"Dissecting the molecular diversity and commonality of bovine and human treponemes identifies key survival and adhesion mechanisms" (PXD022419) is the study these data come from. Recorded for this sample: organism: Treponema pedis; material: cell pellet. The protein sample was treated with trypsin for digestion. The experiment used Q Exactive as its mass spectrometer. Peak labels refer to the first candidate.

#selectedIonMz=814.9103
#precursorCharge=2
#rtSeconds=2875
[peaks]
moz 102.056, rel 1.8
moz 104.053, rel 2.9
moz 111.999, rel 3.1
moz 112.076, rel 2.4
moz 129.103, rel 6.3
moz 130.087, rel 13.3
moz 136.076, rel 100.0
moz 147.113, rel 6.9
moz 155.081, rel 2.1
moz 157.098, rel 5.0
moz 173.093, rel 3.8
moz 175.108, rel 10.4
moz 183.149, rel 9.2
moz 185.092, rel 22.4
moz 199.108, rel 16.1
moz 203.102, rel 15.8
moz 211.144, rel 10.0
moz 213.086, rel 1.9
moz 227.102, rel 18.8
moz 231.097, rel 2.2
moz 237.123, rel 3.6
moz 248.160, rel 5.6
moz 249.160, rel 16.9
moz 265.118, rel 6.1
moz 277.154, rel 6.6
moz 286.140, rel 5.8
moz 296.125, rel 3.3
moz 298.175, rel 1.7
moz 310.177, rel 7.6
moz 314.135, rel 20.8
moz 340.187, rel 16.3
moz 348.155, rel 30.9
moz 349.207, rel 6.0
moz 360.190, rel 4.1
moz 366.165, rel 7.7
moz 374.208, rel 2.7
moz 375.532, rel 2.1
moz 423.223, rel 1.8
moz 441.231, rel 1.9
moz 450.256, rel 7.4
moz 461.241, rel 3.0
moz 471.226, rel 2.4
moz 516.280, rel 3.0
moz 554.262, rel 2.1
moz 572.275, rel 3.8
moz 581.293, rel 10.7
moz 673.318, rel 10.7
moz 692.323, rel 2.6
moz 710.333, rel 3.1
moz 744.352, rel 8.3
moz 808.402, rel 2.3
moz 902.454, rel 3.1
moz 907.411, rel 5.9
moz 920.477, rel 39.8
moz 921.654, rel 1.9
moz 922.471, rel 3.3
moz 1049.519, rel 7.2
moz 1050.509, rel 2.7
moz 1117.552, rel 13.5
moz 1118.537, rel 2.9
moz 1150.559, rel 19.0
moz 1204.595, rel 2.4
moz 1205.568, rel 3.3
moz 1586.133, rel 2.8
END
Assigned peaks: [(102.056, "imm. E"), (104.053, "imm. M"), (129.103, "y1-H2O+"), (130.087, "y1-NH3+"), (136.076, "imm. Y"), (147.113, "y1+"), (175.108, "a2+"), (183.149, "int. PL-CO"), (185.092, "b2-H2O+"), (199.108, "int. EP-CO"), (203.102, "b2+"), (211.144, "int. PL"), (213.086, "int. TE-H2O"), (227.102, "int. EP"), (231.097, "int. TE"), (237.123, "int. TY-CO"), (248.160, "y2+"), (249.160, "int. YL-CO"), (265.118, "int. TY"), (277.154, "int. YL"), (340.187, "int. EPL"), (348.155, "b3-H2O+"), (349.207, "y3+"), (366.165, "b3+"), (441.231, "int. LTEP"), (450.256, "y4+"), (461.241, "b4-H2O+"), (471.226, "int. PLEM"), (572.275, "int. PLEMT"), (581.293, "y5+"), (673.318, "int. PLEMTT"), (692.323, "y6-H2O+"), (710.333, "y6+"), (902.454, "y8-H2O+"), (920.477, "y8+"), (1049.519, "y9+"), (1150.559, "y10+")]
Putative IDs:
  TTYLTEPLEMTTTK (0.99)
Formula: C71H117N15O26S; Theoretical neutral mass: 1627.8015 Da; Error: +2.8 ppm; Intensity explained: 79%; Bonds covered: 11 of 13; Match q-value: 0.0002; Order not shown by the fragments: P7-L8